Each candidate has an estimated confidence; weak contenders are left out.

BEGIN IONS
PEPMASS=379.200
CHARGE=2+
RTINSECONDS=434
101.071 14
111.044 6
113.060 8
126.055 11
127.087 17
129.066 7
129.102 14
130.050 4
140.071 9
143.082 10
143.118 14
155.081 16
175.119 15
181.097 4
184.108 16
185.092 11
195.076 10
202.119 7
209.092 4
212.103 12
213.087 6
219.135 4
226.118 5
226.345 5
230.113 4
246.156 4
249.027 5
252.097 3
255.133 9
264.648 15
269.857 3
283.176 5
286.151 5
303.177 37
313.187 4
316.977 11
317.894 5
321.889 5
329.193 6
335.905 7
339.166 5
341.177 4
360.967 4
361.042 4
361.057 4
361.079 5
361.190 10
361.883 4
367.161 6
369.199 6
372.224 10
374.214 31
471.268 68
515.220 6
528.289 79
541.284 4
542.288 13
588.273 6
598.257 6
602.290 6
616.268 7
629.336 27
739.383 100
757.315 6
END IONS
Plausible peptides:
1. QTGPAGAR - 0.99
Monoisotopic mass: 756.3879 Da
Explained intensity: 48%
Bond coverage: 7 of 7
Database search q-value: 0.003
Precursor neutral mass: 756.385 Da
Termini: one end was not made by the enzyme
Stretches of unproven order: none
Fragment assignments: y6 = 528.289, y5 = 471.268, y3 = 303.177, y4 = 374.214, y7 = 629.336, internal GP-CO = 127.087, internal GP = 155.081, y1 = 175.119, y6++ = 264.648, a1 = 101.071, b2-H2O = 212.103, internal AG = 129.066, a2 = 202.119, b2-NH3 = 213.087, b4-NH3 = 367.161, y3-NH3 = 286.151, internal GPA = 226.118, y2 = 246.156, b2 = 230.113

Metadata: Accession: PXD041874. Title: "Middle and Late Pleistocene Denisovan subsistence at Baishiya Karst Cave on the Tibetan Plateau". The sample: material: bone; setting: modern reference specimen. enzyme=trypsin. Instrument = Orbitrap Exploris 480.